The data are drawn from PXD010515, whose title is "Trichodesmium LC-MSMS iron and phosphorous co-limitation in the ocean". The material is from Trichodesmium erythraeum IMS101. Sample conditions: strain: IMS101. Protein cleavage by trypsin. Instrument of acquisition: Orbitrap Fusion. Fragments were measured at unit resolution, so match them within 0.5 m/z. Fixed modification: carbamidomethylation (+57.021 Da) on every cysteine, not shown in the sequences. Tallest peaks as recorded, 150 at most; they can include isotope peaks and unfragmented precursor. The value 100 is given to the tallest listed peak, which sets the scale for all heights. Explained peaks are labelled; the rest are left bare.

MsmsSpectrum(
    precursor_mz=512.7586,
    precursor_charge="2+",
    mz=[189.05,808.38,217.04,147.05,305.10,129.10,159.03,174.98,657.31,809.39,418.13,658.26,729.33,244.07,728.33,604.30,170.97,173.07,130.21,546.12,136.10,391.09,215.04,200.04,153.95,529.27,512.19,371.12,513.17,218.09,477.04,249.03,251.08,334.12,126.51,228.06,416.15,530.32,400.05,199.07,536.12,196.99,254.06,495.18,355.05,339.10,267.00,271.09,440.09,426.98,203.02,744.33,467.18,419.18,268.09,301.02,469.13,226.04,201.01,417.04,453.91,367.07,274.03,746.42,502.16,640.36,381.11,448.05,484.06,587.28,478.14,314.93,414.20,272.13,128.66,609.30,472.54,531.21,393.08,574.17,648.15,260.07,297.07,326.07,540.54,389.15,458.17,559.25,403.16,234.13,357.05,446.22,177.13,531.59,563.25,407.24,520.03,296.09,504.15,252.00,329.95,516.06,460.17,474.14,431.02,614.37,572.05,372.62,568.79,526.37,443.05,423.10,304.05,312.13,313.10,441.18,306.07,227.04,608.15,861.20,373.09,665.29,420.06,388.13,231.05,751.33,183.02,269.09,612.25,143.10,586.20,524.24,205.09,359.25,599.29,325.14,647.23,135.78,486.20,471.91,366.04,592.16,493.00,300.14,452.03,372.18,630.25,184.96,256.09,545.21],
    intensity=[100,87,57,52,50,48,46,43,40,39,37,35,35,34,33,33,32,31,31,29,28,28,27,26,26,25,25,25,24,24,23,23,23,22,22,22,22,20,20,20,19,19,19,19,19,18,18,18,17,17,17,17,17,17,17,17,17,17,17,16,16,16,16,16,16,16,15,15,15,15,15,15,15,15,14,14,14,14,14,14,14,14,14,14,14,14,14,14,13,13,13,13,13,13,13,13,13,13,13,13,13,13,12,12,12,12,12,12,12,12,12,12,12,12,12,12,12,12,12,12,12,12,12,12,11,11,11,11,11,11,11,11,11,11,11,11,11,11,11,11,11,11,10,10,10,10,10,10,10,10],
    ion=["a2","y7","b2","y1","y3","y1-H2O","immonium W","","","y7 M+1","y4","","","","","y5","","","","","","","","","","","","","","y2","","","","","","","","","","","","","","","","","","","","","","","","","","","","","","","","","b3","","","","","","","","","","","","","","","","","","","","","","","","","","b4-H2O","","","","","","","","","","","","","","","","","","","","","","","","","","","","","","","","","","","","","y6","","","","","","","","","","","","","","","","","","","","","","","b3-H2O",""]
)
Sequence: SEGFWISAK
Probability: 0.99
Modified residues: none; Theoretical neutral mass: 1023.5025 Da; Precursor error: +0.1 ppm; Matched intensity: 22%; Bond coverage: 7 of 8; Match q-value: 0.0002; Protein's organism: Trichodesmium erythraeum; Measured neutral mass: 1023.503 Da; Order not shown by the fragments: S1-E2